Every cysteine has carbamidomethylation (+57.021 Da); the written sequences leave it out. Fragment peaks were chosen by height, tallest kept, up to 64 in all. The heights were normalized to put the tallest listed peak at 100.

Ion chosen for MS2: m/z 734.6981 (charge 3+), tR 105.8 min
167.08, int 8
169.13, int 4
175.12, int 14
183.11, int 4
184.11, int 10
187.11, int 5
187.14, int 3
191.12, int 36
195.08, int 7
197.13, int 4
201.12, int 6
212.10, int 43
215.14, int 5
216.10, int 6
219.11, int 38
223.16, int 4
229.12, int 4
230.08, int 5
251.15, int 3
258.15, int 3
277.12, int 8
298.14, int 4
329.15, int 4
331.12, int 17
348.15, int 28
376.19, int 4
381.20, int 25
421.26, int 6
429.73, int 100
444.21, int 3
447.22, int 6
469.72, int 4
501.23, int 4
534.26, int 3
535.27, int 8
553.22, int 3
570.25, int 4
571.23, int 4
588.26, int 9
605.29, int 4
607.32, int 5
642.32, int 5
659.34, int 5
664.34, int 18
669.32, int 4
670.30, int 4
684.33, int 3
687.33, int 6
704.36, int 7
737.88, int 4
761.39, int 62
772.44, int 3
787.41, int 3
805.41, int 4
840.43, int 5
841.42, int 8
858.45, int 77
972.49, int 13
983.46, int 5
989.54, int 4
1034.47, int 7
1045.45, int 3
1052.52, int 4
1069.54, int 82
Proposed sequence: AFEVSGLTNDVPNPPGGEFVR [firm, 99%]
Mods: none; Calculated mass: 2201.0753 Da; Mass error: -1.3 ppm; Explained intensity: 87%; Organism: Ruegeria pomeroyi; Precursor neutral mass: 2201.072 Da
Peaks accounted for: {"y8++": 429.73, "y10": 1069.54, "y8": 858.45, "y7": 761.39, "int PN": 212.10, "b2": 219.11, "a2": 191.12, "b3": 348.15, "y7++": 381.20, "y6": 664.34, "int TND": 331.12, "y1": 175.12, "y9": 972.49, "int PN-CO": 184.11, "int FE": 277.12, "y10++": 535.27, "y8-NH3": 841.42, "b10": 1034.47, "b7": 704.36, "y3": 421.26, "int EV-CO": 201.12, "int TN": 216.10, "b4": 447.22, "y8-H2O": 840.43, "y5": 607.32, "int LT": 215.14, "int VS": 187.11, "int ND": 230.08, "y12++": 642.32, "y10-NH3": 1052.52, "int EV": 229.12, "int VP": 197.13, "int FEV": 376.19, "int NDV": 329.15, "b8": 805.41, "int VP-CO": 169.13, "int LT-CO": 187.14, "int LTND": 444.21, "int SGL": 258.15, "b5": 534.26}

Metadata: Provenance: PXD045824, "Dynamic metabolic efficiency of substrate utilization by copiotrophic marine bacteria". The study covers Alteromonas macleodii and Ruegeria pomeroyi DSS-3. The sample: strain: DSS-3; material: cells; medium: glucose + acetate. The digesting enzyme was trypsin. Which instrument? Orbitrap Fusion.